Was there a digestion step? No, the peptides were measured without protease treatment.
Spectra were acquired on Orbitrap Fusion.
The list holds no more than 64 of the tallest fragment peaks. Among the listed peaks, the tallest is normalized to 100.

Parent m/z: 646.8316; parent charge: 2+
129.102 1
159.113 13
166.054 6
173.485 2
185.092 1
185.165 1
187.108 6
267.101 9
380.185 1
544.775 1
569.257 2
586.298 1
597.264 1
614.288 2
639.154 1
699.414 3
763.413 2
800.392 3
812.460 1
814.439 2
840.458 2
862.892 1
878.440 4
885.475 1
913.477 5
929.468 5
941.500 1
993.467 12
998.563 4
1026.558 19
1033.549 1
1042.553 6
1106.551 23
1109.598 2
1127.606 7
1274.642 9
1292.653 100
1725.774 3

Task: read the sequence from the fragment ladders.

Precursor record: m/z 646.8316 | charge 2+ | neutral mass 1291.649 Da.

Here is the y series, read from the C-terminus and starting from water plus a proton (19.018):
y1 166.054: +147.036 = M(+15.99)
y2 267.101: +101.047 = T
y3 380.185: +113.084 = L/I
y(n) 763.413: +383.228 = residues not identified by this step
y(n) 878.440: +115.027 = D
y(n) 993.467: +115.027 = D
y(n) 1106.551: +113.084 = L/I
From the last y ion to the intact peptide (MH+): 186.10 = a gap that could be S + V

b series (read from the N-terminus; start 1.007, a proton):
b2 187.108: +186.101 = a gap that could be S + V
b(n) 800.392: +613.284 = residues not identified by this step
b(n) 913.477: +113.085 = L/I
b(n) 1026.558: +113.081 = L/I
b(n) 1127.606: +101.048 = T
What remains between the final b ion and the whole peptide (MH+, less water)? 147.04 = M(+15.99)

Across the two ladders, b 800.392 to the complement of y 763.413: 270.14 = a gap that could be N + R

The steps fix {186.101}LDD{270.14}LLTM[Oxidation], where a mass stands for residues that they leave open. Any L could be I.

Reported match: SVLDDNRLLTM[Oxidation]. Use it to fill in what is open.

186.101 = SV (calculated 186.100)
270.14 = NR (calculated 270.144)
Total: 1291.644 Da calculated, 1291.649 Da from the precursor.

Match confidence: 0.99
Annotated peaks: precursor (1292.653) | y_9 (1106.551) | b_9 (1026.558) | a_2 (159.113) | y_8 (993.467) | y_2 (267.101) | b_10 (1127.606) | b_2 (187.108) | y_9-CH4SO (1042.553) | y_1 (166.054) | y_8-CH4SO (929.468) | b_8 (913.477) | a_9 (998.563) | y_7 (878.440) | b_7 (800.392) | y_6-CH4SO (699.414) | y_6 (763.413) | y_7-CH4SO (814.439) | b_10-H2O (1109.598) | y_3 (380.185) | a_8 (885.475) | y_9-H2O++ (544.775)